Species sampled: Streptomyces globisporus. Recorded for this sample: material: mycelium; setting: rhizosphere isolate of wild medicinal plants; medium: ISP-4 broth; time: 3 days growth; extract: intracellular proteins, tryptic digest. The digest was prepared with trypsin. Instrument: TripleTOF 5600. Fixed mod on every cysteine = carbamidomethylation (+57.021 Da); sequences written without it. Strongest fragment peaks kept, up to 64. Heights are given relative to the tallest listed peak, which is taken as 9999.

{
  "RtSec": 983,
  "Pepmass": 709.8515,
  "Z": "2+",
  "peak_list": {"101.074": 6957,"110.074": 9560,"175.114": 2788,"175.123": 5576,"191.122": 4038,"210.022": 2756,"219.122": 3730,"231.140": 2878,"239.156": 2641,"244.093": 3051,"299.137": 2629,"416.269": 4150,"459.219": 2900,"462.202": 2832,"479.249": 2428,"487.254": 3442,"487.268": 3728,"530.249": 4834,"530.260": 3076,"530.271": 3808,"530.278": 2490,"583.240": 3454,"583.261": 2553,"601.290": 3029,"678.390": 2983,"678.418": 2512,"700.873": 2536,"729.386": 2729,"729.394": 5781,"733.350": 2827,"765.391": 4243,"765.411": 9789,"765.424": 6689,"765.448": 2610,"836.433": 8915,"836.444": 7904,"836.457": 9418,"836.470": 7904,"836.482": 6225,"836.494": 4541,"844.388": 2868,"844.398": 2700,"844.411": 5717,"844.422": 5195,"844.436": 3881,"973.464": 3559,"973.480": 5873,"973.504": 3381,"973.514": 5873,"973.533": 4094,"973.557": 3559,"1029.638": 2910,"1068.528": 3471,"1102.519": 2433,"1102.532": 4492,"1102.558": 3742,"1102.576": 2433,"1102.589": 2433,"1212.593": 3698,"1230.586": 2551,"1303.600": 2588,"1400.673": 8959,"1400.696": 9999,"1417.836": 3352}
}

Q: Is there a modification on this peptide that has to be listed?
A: No, none.

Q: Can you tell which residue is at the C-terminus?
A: Arginine (R).

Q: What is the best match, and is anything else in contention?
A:
1) STQEHASYVAGLR - 99%

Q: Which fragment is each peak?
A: y6 = 678.390; y7 = 765.424; y8 = 836.457; y9 = 973.514; y9 2+ = 487.268; y10 = 1102.558; b5 = 583.240; y11-H2O = 1212.593; b3-H2O = 299.137; immonium H = 110.074

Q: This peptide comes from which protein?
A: Probable carboxyvinyl-carboxyphosphonate phosphorylmutase (EC) (SGL43_04152, A0ABM9H0J6), residues 133 to 145 (shared; other genes: 1).

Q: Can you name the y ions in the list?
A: y6, y7, y8, y9 and y10.

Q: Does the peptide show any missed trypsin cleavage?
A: No missed sites.

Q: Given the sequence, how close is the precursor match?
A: The calculated m/z equals 709.8548; accordingly, the error equals -4.6 ppm.